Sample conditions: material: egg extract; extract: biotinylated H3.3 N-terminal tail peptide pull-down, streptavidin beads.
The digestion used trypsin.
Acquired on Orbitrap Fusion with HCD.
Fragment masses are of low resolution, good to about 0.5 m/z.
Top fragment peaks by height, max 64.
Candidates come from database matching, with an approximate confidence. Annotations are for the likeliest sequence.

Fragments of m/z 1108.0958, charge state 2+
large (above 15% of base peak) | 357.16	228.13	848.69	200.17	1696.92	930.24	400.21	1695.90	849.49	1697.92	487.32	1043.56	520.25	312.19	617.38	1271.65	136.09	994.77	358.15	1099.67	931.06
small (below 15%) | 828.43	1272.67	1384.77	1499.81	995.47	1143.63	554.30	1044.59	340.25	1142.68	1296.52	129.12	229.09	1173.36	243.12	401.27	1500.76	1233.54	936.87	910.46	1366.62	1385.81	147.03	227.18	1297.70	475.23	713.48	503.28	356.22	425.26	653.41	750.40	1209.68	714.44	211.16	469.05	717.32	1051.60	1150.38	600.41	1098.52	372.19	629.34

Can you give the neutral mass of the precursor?
The expression (m/z − 1.00728) × 2 evaluates to 2214.177 Da.

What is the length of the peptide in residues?
20 amino acid residues.

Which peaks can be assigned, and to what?
129.12 [y1-H2O]; 136.09 [imm Y]; 147.03 [y1]; 200.17 [a2]; 211.16 [b2-NH3]; 228.13 [b2]; 340.25 [b3-NH3]; 357.16 [b3]; 358.15 [b3 iso1]; 400.21 [y4]; 401.27 [y4 iso1]; 487.32 [y5]; 503.28 [b4-NH3]; 520.25 [b4]; 600.41 [y6]; 617.38 [b5]; 713.48 [y7]; 750.40 [y14^2]; 828.43 [y8]; 848.69 [y16^2]; 930.24 [y17^2]; 994.77 [y18^2]; 1043.56 [y10]; 1044.59 [y10 iso1]; 1142.68 [y11]; 1271.65 [y12]; 1272.67 [y12 iso1]; 1384.77 [y13]; 1385.81 [y13 iso1]; 1499.81 [y14]; 1500.76 [y14 iso1]; 1695.90 [y16]; 1696.92 [y16 iso1]

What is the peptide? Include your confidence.
1) NIEYPVDLEVSKDLLSPGVK	99%

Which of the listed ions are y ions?
y1, y4, y5, y6, y7, y8, y10, y11, y12, y13, y14, y16, y17 and y18.